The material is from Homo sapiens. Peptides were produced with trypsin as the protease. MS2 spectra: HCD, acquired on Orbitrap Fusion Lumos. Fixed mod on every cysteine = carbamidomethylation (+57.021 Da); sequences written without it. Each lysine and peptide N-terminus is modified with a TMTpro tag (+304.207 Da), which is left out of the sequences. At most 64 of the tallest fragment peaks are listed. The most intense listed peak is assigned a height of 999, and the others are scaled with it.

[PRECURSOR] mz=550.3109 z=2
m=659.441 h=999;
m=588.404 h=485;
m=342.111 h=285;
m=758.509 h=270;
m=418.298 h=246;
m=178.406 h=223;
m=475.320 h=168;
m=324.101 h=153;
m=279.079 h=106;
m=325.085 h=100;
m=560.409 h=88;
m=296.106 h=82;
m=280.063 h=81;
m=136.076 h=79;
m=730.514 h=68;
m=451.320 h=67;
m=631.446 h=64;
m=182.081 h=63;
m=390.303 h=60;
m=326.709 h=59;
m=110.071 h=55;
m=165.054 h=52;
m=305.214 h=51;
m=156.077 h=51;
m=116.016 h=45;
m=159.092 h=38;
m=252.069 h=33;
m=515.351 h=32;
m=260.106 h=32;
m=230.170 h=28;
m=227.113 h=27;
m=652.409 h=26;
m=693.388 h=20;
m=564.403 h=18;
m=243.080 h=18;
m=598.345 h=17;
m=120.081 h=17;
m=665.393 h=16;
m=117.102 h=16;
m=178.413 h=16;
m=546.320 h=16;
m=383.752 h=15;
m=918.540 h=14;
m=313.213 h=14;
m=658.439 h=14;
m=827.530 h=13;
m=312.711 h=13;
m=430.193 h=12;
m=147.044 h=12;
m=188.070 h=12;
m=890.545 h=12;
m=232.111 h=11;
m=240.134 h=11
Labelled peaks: 182.081 (y1 +Y), 342.111 (y2 +C), 418.298 (b1 +I), 475.320 (b2 +G), 588.404 (b3 +L), 659.441 (b4 +A), 758.509 (b5 +V), 918.540 (b6 +C), 324.101 (y2-H2O), 390.303 (a1), 560.409 (a3), 631.446 (a4), 730.514 (a5), 890.545 (a6), 232.111 (internal VC-CO), 260.106 (internal VC), 136.076 (immonium Y), 305.214 (intact tag)
Proposed sequence: IGLAVCY, very high
Calculated mass: 1098.6068 Da | Intensity explained: 70% | Bonds covered: 6 of 6 | Protein match: Deaminated glutathione amidase (NIT1, Q86X76) | Taxon: Homo sapiens | Measured neutral mass: 1098.607 Da